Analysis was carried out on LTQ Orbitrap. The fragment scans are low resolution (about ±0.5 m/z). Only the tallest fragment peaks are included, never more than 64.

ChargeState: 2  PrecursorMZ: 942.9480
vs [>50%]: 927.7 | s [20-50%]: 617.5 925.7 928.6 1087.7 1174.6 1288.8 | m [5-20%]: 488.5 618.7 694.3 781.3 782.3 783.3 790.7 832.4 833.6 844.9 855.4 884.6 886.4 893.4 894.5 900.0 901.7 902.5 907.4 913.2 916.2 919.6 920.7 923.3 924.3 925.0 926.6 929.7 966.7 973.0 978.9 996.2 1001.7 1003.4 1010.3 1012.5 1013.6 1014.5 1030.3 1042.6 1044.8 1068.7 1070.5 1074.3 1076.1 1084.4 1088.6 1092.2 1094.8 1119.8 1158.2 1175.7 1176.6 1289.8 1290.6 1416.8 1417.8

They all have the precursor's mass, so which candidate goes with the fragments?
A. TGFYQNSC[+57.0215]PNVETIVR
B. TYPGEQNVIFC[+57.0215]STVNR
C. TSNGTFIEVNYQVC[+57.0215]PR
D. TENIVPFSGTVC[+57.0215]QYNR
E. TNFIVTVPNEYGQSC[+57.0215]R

Option A: TGFYQNSC[+57.0215]PNVETIVR. Tally of matched b and y ions: 8 for A, 2 for B, 0 for C, 1 for D and 1 for E.

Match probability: 99%
Fragment matches: y4 = 488.5 | y5 +E = 617.5 | y8 +PNV = 927.7 | y9 +C[+57.0215] = 1087.7 | y10 +S = 1174.6 | y11 +N = 1288.8 | y12 +Q = 1416.8 | y13++ +Y = 790.7 | b6-NH3 = 694.3 | y5 M+1 = 618.7 | y8 M+1 = 928.6 | y9 M+1 = 1088.6 | y10 M+1 = 1175.7 | y11 M+1 = 1289.8 | y12 M+1 = 1417.8